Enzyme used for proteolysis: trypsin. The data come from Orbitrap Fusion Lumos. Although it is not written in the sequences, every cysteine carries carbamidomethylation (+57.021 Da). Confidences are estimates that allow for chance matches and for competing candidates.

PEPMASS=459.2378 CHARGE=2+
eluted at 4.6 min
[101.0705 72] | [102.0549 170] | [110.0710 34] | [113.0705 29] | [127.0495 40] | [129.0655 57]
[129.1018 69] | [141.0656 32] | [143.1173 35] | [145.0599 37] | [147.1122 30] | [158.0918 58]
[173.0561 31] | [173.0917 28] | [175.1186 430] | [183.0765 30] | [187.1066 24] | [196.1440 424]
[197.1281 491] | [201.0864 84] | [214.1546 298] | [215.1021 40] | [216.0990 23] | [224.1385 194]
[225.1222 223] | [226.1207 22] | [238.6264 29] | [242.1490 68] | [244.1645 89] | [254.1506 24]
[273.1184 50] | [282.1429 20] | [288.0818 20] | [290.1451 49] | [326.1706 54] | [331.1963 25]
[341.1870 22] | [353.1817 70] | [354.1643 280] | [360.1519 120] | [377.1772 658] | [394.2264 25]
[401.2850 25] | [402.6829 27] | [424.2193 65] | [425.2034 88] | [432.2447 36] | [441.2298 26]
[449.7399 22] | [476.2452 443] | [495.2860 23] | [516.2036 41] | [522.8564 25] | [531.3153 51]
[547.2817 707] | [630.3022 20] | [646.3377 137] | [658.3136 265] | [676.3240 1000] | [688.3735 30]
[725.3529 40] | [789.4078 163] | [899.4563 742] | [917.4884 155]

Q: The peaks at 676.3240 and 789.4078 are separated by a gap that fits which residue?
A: The spacing of 113.0838 matches leucine or isoleucine (L/I), whose residue mass is 113.0841.

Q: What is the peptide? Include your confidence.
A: QLEAVSDR
P(correct): 99%
Could also be: none

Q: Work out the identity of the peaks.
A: y6+ 676.32 | y5+ 547.28 | y3+ 377.18 | y4+ 476.25 | y1+ 175.12 | a2+ 214.15 | b3-NH3+ 354.16 | y6-H2O+ 658.31 | b2-NH3+ 225.12 | b2-H2O+ 224.14 | immonium E 102.05 | y7+ 789.41 | y3-NH3+ 360.15 | b4-NH3+ 425.20 | int. EA 201.09 | a1+ 101.07 | b3-H2O+ 353.18 | b2+ 242.15 | b4-H2O+ 424.22 | y1-NH3+ 158.09 | y2-NH3+ 273.12 | y2+ 290.15 | int. EA-H2O 183.08 | y4++ 238.63 | int. EA-CO 173.09 | int. VS 187.11

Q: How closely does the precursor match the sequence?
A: Calculation gives m/z 459.2380, hence an error of -0.4 ppm.